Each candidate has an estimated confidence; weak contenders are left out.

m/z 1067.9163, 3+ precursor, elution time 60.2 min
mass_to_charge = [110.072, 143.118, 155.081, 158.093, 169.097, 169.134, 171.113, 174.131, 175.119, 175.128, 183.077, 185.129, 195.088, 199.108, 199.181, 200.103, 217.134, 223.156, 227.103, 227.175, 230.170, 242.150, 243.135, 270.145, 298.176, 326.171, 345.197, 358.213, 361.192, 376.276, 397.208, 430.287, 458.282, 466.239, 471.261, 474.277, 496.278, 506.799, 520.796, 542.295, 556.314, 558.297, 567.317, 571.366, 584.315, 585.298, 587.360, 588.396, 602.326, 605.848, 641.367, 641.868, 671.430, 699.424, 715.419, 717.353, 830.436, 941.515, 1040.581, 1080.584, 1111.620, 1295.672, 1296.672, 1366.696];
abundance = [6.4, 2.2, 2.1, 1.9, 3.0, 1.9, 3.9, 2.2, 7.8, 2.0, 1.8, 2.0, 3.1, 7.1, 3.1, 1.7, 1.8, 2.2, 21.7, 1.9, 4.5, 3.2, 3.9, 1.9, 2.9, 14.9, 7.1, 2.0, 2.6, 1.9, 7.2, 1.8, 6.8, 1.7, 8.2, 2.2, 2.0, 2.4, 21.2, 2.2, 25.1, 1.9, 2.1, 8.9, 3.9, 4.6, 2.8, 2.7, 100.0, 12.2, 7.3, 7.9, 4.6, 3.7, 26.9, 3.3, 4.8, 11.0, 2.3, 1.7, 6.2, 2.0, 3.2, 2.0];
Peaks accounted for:
- y1+ +R, 175.119
- y6+, 602.326
- y7+ +D, 717.353
- y8+ +I, 830.436
- y10+ +HI, 1080.584
- y13+ +GTG, 1295.672
- b1+ +(+229.16)-D, 345.197
- b2+ +L, 458.282
- b3+ +L, 571.366
- b4+ +Q, 699.424
- b6+ +P(+15.99)E, 941.515
- b7+ +V, 1040.581
- b8+ +A, 1111.620
- y1-NH3+, 158.093
- y6-H2O+, 584.315
- y6-NH3+, 585.298
- a2+, 430.287
- a4+, 671.430
- int(VA-CO), 143.118
- int(PA), 169.097
- int(VA), 171.113
- int(AL), 185.129
- int(GH), 195.088
- int(LL-CO), 199.181
- int(AQ), 200.103
- int(LL), 227.175
- int(LQ), 242.150
- int(LE), 243.135
- int(PAT), 270.145
- int(IDP), 326.171
- int(IDPA), 397.208
- immonium H, 110.072
- intact tag, 230.170
Potential peptides:
- (+229.16)-DLLQP(+15.99)EVAVALLEAQAGTGHIIDPATSAR (50%)
- something else (50%)
Neutral mass: 3200.727 Da

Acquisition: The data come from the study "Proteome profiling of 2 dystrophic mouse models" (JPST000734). The sample material stems from Mus musculus. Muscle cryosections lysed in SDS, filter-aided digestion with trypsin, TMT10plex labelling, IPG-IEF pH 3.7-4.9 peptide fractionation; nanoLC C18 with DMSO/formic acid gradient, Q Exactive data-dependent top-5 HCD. Digestion protease: trypsin. Instrument: Q Exactive (fragmentation by HCD).